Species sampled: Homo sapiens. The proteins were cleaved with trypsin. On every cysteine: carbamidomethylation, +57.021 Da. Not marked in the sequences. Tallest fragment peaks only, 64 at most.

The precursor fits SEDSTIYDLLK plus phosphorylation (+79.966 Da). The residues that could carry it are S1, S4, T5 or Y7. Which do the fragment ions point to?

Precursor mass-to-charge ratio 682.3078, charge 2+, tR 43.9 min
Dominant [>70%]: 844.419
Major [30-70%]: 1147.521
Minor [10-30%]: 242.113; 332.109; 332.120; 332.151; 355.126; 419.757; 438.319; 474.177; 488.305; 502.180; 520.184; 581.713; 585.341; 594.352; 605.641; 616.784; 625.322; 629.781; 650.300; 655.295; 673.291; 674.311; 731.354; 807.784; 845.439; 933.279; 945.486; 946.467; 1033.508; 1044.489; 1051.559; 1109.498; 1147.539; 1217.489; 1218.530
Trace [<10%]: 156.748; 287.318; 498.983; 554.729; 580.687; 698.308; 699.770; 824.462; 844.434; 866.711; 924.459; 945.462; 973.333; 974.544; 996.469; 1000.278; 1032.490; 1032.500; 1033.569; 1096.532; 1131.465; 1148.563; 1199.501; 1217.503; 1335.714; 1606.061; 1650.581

On the basis of b5 at 520.184 and y6 at 844.419, the site that fits is Y7, not T5. Placement on Y7 fits b5 at 520.184, y6 at 844.419 and y7 at 945.462; placement on S4 does not. Localization to Y7 is in line with b5 at 520.184, y6 at 844.419 and y9 at 1147.521; localization to S1 is not. The site is Y7, that is, SEDSTIY[Phospho]DLLK.

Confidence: 99%
Explained peaks: 332.109 b3; 488.305 y4; 502.180 b5-18; 520.184 b5; 629.781 y10-18(2+); 673.291 p-18(2+); 844.419 y6; 945.462 y7; 973.333 b8-18; 1032.500 y8; 1147.521 y9; 1199.501 b10-18; 1217.503 b10